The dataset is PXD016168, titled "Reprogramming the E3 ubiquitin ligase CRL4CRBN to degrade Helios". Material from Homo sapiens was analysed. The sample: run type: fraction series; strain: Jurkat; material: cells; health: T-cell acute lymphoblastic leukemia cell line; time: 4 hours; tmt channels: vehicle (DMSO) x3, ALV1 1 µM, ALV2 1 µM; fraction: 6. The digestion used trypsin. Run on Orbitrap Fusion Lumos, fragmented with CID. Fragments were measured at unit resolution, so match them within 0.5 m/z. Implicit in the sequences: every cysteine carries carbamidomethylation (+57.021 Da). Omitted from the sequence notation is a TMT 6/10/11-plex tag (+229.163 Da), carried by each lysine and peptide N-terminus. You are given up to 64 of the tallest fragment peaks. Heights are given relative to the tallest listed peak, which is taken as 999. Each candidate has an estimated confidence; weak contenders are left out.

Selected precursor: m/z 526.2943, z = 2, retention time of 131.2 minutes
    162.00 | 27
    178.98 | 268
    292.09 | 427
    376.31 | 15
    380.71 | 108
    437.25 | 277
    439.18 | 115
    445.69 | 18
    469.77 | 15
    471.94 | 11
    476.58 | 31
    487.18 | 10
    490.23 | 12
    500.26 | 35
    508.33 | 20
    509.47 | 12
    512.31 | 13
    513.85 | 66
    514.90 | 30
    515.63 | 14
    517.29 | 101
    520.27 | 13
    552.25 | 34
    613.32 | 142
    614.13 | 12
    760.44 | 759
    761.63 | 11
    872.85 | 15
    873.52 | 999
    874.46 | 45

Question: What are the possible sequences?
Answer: AAQLFLC (98%)

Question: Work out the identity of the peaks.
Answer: 873.52 -> b6; 760.44 -> b5; 292.09 -> y2; 178.98 -> y1; 613.32 -> b4; 439.18 -> y3; 517.29 -> parent-18^2; 874.46 -> b6 M+1; 500.26 -> b3; 552.25 -> y4; 162.00 -> y1-17; 614.13 -> b4 M+1; 761.63 -> b5 M+1